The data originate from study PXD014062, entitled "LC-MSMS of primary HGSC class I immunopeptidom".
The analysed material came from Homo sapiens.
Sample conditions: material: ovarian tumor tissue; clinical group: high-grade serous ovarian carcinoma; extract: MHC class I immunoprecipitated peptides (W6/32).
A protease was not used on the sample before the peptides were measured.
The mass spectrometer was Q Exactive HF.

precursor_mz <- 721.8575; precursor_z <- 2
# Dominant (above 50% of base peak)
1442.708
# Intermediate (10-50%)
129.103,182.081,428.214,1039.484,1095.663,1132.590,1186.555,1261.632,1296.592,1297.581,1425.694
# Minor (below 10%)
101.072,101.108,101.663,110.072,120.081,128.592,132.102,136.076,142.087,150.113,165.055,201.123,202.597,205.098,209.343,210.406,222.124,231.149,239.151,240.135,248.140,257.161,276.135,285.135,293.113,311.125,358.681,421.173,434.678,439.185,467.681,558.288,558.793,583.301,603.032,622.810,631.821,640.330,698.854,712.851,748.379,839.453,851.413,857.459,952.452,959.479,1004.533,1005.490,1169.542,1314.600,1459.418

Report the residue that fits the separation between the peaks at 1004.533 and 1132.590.
With a residue mass of 128.059, glutamine (Q) matches the gap of 128.057.

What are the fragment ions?
101.072 = Imm-Q; 101.108 = a1; 110.072 = Imm-H; 120.081 = Imm-F; 136.076 = Imm-Y; 182.081 = y1; 239.151 = b2-18; 240.135 = b2-17; 248.140 = internal-QF-28; 257.161 = b2; 276.135 = internal-QF; 285.135 = internal-HF; 293.113 = y2-18; 311.125 = y2; 421.173 = y3-18; 439.185 = y3; 558.288 = b9-17^2+; 622.810 = b10-17^2+; 712.851 = prec-18^2+; 839.453 = b7-18; 851.413 = y6; 857.459 = b7; 952.452 = y7; 1004.533 = b8; 1039.484 = y8; 1132.590 = b9; 1186.555 = y9; 1261.632 = b10; 1296.592 = y10-18; 1297.581 = y10-17; 1314.600 = y10; 1442.708 = prec

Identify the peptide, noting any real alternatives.
KQFSTKHFQEY
Confidence: firm

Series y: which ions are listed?
y1, y2, y3, y6, y7, y8, y9 and y10.